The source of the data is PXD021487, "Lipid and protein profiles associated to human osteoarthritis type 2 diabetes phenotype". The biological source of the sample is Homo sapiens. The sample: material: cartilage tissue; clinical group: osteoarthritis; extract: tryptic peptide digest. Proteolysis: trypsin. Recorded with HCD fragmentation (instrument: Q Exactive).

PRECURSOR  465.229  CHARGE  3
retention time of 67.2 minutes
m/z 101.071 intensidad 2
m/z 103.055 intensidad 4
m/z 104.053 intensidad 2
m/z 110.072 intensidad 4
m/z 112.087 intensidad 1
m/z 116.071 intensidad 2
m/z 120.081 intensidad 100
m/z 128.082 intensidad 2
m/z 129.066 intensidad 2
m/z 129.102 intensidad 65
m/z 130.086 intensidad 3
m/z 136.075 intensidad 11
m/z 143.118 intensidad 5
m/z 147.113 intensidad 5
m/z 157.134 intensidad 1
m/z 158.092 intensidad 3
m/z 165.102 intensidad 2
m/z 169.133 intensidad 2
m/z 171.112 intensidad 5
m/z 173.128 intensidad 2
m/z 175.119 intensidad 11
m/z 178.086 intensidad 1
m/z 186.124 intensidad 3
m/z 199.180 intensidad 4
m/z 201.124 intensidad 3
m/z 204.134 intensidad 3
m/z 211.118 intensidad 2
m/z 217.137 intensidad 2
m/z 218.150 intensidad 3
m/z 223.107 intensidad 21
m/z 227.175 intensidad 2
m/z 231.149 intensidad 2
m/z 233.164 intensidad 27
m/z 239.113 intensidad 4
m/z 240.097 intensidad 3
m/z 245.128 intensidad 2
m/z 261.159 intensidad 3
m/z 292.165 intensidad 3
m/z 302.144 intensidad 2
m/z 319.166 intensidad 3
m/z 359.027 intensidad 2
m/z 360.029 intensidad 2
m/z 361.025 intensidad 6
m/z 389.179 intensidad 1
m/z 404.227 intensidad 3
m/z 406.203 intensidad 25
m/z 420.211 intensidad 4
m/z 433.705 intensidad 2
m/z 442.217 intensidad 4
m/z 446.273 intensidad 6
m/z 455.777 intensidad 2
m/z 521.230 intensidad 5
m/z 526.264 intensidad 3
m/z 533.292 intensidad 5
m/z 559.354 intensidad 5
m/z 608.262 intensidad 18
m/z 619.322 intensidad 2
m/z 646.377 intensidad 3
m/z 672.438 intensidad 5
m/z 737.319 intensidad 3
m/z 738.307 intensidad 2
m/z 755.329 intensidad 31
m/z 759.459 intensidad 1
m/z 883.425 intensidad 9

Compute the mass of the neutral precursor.
1392.665 Da, from (m/z − 1.00728) × 3.

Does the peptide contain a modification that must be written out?
Affirmative: deamidation on N8.

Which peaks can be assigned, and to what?
175.12: y(1)
406.20: y(4)
521.23: y(5)
608.26: y(6)
755.33: y(7)
883.43: y(8)
442.22: y(8)++
261.16: b(2)
158.09: y(1)-NH3
302.14: y(3)-NH3
389.18: y(4)-NH3
737.32: y(7)-H2O
738.31: y(7)-NH3
433.71: y(8)-NH3++
233.16: a(2)
173.13: LS-CO internal
201.12: LS internal
292.17: YK internal
526.26: SYKF internal
112.09: immonium R-NH3
120.08: immonium F
136.08: immonium Y

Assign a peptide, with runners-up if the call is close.
1. FLSYKFSN(deam)SGSR [99%]

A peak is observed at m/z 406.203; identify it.
The signal at m/z 406.203 corresponds to y(4), namely the last 4 residues (SGSR), charge 1+.

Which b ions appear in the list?
b2.

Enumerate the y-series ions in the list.
y1, y4, y5, y6, y7 and y8.

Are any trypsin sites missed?
The missed-cleavage count is 1, with no cut after K5.